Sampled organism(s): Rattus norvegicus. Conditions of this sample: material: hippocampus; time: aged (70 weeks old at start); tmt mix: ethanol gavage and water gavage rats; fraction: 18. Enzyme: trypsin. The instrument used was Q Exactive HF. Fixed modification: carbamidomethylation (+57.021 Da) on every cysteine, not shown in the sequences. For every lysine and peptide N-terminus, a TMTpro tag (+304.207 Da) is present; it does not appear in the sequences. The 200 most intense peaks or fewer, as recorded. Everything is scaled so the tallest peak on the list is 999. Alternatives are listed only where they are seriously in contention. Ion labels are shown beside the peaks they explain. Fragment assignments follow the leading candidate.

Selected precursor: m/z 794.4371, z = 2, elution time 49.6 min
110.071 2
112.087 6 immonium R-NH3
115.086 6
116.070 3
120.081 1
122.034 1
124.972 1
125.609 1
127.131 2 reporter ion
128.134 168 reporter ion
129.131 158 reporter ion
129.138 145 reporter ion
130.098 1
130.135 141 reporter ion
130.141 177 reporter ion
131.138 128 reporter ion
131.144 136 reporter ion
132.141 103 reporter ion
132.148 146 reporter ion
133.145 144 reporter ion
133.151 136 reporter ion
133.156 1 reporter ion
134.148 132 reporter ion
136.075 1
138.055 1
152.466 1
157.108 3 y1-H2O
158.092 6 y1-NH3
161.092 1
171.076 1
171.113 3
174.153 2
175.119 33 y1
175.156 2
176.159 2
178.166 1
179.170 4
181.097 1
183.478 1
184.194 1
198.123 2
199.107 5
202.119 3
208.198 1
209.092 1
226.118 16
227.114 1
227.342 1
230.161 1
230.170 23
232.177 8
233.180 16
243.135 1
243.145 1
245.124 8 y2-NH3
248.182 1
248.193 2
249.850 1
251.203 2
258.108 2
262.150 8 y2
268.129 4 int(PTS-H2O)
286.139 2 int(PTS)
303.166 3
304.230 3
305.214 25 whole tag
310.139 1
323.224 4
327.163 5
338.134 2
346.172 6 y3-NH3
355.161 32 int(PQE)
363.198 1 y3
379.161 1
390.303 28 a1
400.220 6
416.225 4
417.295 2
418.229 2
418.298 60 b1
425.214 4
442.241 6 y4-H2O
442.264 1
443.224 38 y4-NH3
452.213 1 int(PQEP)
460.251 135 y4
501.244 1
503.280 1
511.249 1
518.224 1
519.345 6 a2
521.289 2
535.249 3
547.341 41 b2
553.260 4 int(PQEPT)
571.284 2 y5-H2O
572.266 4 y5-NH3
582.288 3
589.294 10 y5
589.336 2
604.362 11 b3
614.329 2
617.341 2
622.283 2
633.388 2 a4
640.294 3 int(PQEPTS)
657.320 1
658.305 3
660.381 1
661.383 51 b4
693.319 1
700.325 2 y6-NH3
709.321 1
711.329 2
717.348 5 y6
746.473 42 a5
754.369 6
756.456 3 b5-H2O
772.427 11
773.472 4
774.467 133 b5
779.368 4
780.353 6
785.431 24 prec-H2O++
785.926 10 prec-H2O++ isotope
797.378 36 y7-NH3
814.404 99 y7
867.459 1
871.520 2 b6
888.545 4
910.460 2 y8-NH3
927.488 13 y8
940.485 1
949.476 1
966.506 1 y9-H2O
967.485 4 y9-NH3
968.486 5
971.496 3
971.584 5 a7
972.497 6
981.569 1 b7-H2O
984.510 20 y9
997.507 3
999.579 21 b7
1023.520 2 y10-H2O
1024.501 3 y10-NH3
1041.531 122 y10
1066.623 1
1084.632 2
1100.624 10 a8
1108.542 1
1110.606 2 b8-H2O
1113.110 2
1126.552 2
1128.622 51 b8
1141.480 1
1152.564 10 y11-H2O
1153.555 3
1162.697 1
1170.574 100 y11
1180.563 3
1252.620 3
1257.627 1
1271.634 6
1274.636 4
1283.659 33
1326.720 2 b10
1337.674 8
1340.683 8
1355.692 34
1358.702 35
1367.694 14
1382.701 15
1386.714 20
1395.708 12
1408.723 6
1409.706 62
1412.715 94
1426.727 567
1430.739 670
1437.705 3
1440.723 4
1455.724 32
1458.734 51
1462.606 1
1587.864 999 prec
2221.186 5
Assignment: LEGGLPQEPTSR - very strong
Molecular formula: C62[13C]7H115N17[15N]2O23; Calculated mass: 1586.8589 Da; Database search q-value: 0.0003; Organism: Rattus norvegicus; Neutral mass: 1586.860 Da; Residues the ladder does not order: none